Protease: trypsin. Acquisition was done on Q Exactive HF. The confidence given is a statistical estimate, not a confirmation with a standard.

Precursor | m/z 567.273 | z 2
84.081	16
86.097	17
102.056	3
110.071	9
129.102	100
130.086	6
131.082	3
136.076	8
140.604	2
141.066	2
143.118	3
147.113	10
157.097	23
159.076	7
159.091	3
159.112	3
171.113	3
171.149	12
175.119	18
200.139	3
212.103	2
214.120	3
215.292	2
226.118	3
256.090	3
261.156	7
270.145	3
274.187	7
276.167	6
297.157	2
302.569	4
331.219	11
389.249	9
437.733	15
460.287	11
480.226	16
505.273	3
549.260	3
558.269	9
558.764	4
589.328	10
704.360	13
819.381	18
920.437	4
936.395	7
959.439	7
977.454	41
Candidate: GVGTDEDALTR
P(correct): 98%
Modified residues: none; Elemental formula: C45H76N14O20; Matched intensity: 67%; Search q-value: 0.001; Observed mass: 1132.531 Da
Ions assigned: 86.097 (immonium L/I) | 102.056 (immonium E) | 129.102 (a2) | 131.082 (GT-CO internal) | 141.066 (GT-H2O internal) | 157.097 (b2) | 159.076 (GT internal) | 175.119 (y1) | 214.120 (b3) | 276.167 (y2) | 297.157 (b4-H2O) | 389.249 (y3) | 460.287 (y4) | 480.226 (y9-H2O++) | 558.269 (parent-H2O++) | 558.764 (parent-NH3++) | 704.360 (y6) | 819.381 (y7) | 920.437 (y8) | 959.439 (b10) | 977.454 (y9)